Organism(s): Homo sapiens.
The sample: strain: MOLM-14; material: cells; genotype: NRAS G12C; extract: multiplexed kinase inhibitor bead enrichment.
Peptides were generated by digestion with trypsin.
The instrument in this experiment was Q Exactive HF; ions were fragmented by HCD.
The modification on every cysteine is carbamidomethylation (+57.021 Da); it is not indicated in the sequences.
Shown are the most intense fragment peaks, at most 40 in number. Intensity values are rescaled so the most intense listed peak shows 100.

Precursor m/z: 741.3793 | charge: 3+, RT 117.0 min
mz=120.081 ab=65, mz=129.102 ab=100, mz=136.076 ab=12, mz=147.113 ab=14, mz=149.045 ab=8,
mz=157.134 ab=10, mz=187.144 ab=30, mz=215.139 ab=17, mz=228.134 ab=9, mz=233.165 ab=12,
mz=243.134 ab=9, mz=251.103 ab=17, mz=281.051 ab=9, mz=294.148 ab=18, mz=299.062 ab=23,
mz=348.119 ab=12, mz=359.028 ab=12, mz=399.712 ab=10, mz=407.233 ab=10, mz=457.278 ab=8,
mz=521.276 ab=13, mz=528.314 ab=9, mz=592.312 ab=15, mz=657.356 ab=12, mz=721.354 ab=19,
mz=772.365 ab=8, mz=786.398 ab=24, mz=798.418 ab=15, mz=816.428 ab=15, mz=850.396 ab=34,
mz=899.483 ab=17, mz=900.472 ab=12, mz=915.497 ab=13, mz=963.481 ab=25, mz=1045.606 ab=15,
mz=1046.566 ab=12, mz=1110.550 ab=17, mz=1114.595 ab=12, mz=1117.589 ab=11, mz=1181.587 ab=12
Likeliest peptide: TLKPGTMSPEAFLQEAQVM[Oxidation]K (confidence 90%)
Matched intensity: 50% | Bonds covered: 7 of 19 | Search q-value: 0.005 | From protein: Proto-oncogene tyrosine-protein kinase Src (SRC, P12931) | Position in protein: 299-318 | Species: Homo sapiens | Precursor neutral mass: 2221.116 Da
Explained peaks: 147.113 [y1], 294.148 [y2], 521.276 [y4], 592.312 [y5], 721.354 [y6], 215.139 [b2], 816.428 [b8], 129.102 [y1-H2O], 457.278 [y4-CH4SO], 528.314 [y5-CH4SO], 657.356 [y6-CH4SO], 798.418 [b8-H2O], 399.712 [b8-H2O²⁺], 187.144 [a2], 120.081 [imm. F]